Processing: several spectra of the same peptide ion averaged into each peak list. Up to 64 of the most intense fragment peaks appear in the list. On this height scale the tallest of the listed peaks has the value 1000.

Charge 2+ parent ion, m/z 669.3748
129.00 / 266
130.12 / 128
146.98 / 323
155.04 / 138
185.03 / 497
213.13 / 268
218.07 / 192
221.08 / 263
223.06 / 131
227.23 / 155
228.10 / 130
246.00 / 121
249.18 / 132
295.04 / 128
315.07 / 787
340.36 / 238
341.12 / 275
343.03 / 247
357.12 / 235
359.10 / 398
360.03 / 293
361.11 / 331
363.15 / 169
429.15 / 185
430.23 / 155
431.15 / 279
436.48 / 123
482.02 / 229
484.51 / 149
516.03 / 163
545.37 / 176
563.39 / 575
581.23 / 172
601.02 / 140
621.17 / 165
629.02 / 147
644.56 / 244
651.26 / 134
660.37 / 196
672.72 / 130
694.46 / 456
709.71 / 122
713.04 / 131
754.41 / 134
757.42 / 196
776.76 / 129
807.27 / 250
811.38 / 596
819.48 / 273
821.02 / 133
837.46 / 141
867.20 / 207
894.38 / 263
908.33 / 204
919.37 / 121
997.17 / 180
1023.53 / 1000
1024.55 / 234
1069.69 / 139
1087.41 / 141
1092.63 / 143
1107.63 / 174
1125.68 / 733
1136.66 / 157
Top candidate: LVGSSHLLTDPAK - 99%
Formula: C59H100N16O19; Share of listed intensity explained: 44%; From protein: Quinone-dependent D-lactate dehydrogenase (dld, P06149); Protein positions: 19-31; Residues the ladder does not order: L1-V2, G3-S4
Peaks accounted for:
1023.53,b10
315.07,y3
1125.68,y11
563.39,y11(2+)
185.03,a2
694.46,b7
146.98,y1
213.13,b2
129.00,y1-18
894.38,y8
807.27,b8
357.12,b4
1024.55,b10+i
908.33,b9
757.42,y7
660.37,parent-18(2+)
218.07,y2
581.23,b6

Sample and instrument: The sample was obtained from Escherichia coli. Ion dissociation was performed by HCD. Low-resolution MS/MS; allow 0.5 m/z on fragment masses.